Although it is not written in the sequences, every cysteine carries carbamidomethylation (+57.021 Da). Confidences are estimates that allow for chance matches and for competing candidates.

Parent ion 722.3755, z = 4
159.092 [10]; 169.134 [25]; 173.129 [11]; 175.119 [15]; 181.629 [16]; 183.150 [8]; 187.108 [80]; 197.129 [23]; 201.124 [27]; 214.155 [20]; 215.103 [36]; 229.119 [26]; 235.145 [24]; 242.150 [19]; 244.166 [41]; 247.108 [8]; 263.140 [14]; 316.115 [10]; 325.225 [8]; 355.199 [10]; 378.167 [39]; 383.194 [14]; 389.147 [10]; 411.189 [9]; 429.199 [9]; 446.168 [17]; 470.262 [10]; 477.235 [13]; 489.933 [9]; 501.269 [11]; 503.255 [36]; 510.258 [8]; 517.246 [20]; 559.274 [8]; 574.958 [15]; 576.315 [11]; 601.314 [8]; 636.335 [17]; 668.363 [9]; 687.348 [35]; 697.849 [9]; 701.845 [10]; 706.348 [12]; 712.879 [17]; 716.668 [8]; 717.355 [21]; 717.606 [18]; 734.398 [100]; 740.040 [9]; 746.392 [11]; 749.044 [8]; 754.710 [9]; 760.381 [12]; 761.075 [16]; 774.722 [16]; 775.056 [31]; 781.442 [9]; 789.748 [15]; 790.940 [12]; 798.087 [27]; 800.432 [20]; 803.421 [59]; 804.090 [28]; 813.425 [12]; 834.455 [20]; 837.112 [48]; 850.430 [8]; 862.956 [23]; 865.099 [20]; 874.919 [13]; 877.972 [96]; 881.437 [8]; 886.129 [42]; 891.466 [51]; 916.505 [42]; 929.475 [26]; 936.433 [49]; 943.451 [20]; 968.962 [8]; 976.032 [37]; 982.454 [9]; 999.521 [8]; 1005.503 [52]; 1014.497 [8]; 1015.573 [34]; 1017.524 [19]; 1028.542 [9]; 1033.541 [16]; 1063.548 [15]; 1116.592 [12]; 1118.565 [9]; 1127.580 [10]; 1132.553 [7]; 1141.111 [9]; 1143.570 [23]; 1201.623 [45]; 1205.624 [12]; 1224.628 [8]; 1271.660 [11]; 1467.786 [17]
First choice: DVYVESKDPVSSLPVKDVEIWQEPK - very high, 99%
Elemental formula: C131H204N30O43; Theoretical neutral mass: 2885.4699 Da; Explained intensity: 53%; Cleavages seen: 20 of 24; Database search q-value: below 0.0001; Order not shown by the fragments: D1-V2, S6-K7, P14-V15, P24-K25
Explained peaks: y12(2+) 734.398; y15(2+) 877.972; y3(2+) 187.108; y23(3+) 891.466; b8 936.433; y22(3+) 837.112; y2 244.166; b3 378.167; y17(2+) 976.032; b2 215.103; y5 687.348; y21(3+) 804.090; int(SL) 201.124; int(VE) 229.119; y7 929.475; int(PV-28) 169.134; int(VY-28) 235.145; y9 1143.570; int(PV) 197.129; b9(2+) 517.246; y14(2+) 834.455; y6 800.432; y10(2+) 636.335; y12 1467.786; y18(2+) 1033.541; y20(3+) 761.075; int(VY) 263.140; b4 477.235; y21(2+) 1205.624; y13(2+) 790.940; y10 1271.660; int(SL-28) 173.129; y4 501.269; y3-18 355.199; immonium W 159.092; b13-17(2+) 701.845; int(PVKDVE) 668.363; y12(3+) 489.933; y8 1028.542; y20(2+) 1141.111; int(PVK) 325.225; b10 1132.553

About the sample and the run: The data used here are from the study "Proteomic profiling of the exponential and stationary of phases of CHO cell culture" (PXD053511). The sample was sourced from Cricetulus griseus. Cells treated briefly with cycloheximide, pelleted, RIPA lysis with sonication, semi-automated SP3 tryptic digestion; nano-LC C18 (50 cm PepMap) 140 min gradient, Orbitrap Eclipse positive-mode DDA with HCD, Orbitrap MS2. Recorded for this sample: strain: CHO-K1GS (non-antibody producing); material: cell pellet; medium: CD FortiCHO with 4 mM L-glutamine; treatment: cycloheximide before harvest; dose: 100 µg/ml for 5 min; time: 96 h (exponential phase). enzyme=trypsin. Setup: Orbitrap Eclipse, HCD.